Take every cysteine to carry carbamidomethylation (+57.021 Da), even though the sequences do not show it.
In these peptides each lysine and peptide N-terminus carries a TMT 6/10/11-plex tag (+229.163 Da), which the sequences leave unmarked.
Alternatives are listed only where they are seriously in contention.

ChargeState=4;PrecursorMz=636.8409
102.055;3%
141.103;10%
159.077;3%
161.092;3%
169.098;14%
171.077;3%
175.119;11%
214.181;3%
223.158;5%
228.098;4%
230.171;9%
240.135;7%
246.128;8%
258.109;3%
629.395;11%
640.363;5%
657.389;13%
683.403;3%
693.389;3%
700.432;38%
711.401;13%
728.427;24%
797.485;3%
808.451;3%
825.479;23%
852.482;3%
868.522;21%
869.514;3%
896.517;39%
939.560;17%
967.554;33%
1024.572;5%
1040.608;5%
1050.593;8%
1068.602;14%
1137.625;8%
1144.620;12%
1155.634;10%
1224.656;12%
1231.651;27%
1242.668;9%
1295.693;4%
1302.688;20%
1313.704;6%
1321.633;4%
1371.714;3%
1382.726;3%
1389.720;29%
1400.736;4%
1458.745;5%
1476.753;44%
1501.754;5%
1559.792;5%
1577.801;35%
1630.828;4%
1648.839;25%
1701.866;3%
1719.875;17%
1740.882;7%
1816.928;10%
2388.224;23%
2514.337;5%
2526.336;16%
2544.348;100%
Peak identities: [(175.12, "y1 +R"), (869.51, "y5"), (1144.62, "y8 +SST"), (1231.65, "y9 +S"), (1302.69, "y10 +A"), (1389.72, "y11 +S"), (1476.75, "y12 +S"), (1577.80, "y13 +T"), (1648.84, "y14 +A"), (1719.88, "y15 +A"), (1816.93, "y16 +P"), (657.39, "b4"), (728.43, "b5 +A"), (825.48, "b6 +P"), (896.52, "b7 +A"), (967.55, "b8 +A"), (1068.60, "b9 +T"), (1155.63, "b10 +S"), (1242.67, "b11 +S"), (1313.70, "b12 +A"), (1400.74, "b13 +S"), (852.48, "y5-NH3"), (1371.71, "y11-H2O"), (1458.75, "y12-H2O"), (1559.79, "y13-H2O"), (1630.83, "y14-H2O"), (1701.87, "y15-H2O"), (640.36, "b4-NH3"), (711.40, "b5-NH3"), (808.45, "b6-NH3"), (1050.59, "b9-H2O"), (1137.63, "b10-H2O"), (1224.66, "b11-H2O"), (1295.69, "b12-H2O"), (1382.73, "b13-H2O"), (629.40, "a4"), (700.43, "a5"), (797.49, "a6"), (868.52, "a7"), (939.56, "a8"), (1040.61, "a9"), (2544.35, "p"), (141.10, "AP-CO internal"), (159.08, "SA internal"), (169.10, "AP internal"), (240.14, "APA internal"), (230.17, "intact tag")]
Suggested sequence: RSPSAPAATSSASSSTSSYKR
Estimated probability: 99%
Modified residues: only the fixed ones
Precursor mass error: -0.0 ppm
Backbone bonds with an ion: 12 of 20
From protein: Leucine-rich repeat-containing protein 41 (LRRC41, Q15345)
Species: Homo sapiens
Neutral mass: 2543.334 Da
Order not shown by the fragments: R1-S4, S14-T16, S17-K20

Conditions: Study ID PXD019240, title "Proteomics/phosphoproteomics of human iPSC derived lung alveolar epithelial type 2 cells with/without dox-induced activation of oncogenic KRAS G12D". Sample origin: Homo sapiens. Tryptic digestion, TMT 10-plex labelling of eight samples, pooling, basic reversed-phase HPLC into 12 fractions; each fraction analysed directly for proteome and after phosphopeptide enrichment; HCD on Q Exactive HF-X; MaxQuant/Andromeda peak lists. Experimental condition: strain: iPSC line with NKX2-1 GFP and SFTPC tdTomato reporters; material: iPSC-derived alveolar epithelial type 2 cells; genotype: doxycycline-inducible KRAS G12D in AAVS1; extract: whole proteome; tmt mix: doxycycline vs vehicle. The proteins had been digested by trypsin. Instrument for these spectra: Q Exactive HF-X. Fragment peaks have been charge-reduced to 1+ wherever their charge could be determined.